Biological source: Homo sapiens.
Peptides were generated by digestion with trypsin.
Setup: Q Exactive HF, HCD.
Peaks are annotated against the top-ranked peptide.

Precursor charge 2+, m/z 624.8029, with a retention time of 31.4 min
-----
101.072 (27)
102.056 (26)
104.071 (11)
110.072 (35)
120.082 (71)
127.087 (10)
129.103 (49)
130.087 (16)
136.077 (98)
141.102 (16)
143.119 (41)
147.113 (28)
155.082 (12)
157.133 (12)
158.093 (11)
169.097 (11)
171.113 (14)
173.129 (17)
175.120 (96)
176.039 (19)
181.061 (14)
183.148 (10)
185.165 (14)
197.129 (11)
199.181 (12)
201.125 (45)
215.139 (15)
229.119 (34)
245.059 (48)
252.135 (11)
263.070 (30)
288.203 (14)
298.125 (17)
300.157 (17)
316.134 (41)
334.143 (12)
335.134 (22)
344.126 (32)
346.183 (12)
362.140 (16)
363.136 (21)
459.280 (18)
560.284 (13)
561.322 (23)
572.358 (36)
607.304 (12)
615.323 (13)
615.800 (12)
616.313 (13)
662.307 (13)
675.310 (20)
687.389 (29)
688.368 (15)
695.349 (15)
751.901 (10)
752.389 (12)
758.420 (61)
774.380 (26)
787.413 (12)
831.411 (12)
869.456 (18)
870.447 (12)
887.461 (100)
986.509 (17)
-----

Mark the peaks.
y1 at 175.12 | y2 at 288.20 | y5 at 572.36 | y6 at 687.39 | y7 at 758.42 | y8 at 887.46 | y9 at 986.51 | b1 at 176.04 | b2 at 263.07 | b3 at 362.14 | y1-NH3 at 158.09 | y8-H2O at 869.46 | y8-NH3 at 870.45 | b2-H2O at 245.06 | b3-H2O at 344.13 | a3 at 334.14 | precursor-H2O 2+ at 615.80 | VEA internal at 300.16 | imm(E) at 102.06

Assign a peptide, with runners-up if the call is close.
[Formyl]-M[Oxidation]SVEADINGLR, probability 90%

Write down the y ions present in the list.
y1, y2, y5, y6, y7, y8 and y9.

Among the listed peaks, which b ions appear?
b1, b2 and b3.

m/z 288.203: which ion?
The peak at m/z 288.203 comes from y2, that is, the last 2 residues (LR), charge 1+.